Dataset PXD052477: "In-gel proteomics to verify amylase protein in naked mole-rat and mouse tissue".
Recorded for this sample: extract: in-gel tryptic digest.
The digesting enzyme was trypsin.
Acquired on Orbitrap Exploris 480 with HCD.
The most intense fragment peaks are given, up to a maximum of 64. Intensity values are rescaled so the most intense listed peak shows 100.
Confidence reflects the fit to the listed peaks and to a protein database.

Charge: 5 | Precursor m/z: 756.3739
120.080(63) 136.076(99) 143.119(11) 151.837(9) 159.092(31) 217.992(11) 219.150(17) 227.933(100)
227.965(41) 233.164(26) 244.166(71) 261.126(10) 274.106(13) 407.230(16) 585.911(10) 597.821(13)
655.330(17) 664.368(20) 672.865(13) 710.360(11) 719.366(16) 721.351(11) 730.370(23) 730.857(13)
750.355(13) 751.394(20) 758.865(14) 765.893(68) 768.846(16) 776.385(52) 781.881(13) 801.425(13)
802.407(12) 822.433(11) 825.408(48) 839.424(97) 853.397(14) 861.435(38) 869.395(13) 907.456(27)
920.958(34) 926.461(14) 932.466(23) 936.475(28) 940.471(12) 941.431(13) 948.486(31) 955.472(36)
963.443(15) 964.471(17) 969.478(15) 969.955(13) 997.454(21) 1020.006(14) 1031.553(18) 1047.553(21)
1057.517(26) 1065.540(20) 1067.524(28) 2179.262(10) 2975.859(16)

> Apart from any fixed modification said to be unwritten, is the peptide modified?
No, there is none to report.

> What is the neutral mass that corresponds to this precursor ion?
3776.833 Da, calculated as (m/z − 1.00728) × 5.

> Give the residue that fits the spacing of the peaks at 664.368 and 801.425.
Measured gap 137.057 versus residue mass 137.059: a match to histidine (H).

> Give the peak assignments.
m/z 120.080: immonium F
m/z 136.076: immonium Y
m/z 233.164: a2
m/z 244.166: y2
m/z 261.126: int. YP
m/z 274.106: int. SEG
m/z 407.230: y3
m/z 597.821: y10^2
m/z 655.330: y11^2
m/z 664.368: y6
m/z 710.360: y12-18^2
m/z 719.366: y12^2
m/z 730.370: b13^2
m/z 765.893: b14^2
m/z 776.385: y13^2
m/z 801.425: y7
m/z 839.424: b15^2
m/z 861.435: y15^2
m/z 920.958: b16^2
m/z 948.486: y8
m/z 955.472: b17-18^2
m/z 964.471: b17^2
m/z 969.478: y17^2
m/z 1020.006: b18-18^2
m/z 1047.553: y9
m/z 1057.517: b19^2

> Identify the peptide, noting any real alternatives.
FISEQVSHHPPISAFYSEGLNQDFVFHGSIYPK
Match confidence: 0.99

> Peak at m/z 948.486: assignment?
That peak, m/z 948.486, is y8: the last 8 residues (FHGSIYPK), charge 1+.

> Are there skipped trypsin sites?
None.

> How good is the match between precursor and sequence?
Referenced to the computed m/z of 756.3725, the error is +1.8 ppm.

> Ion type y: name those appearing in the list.
y2, y3, y6, y7, y8, y9, y10, y11, y12, y13, y15 and y17.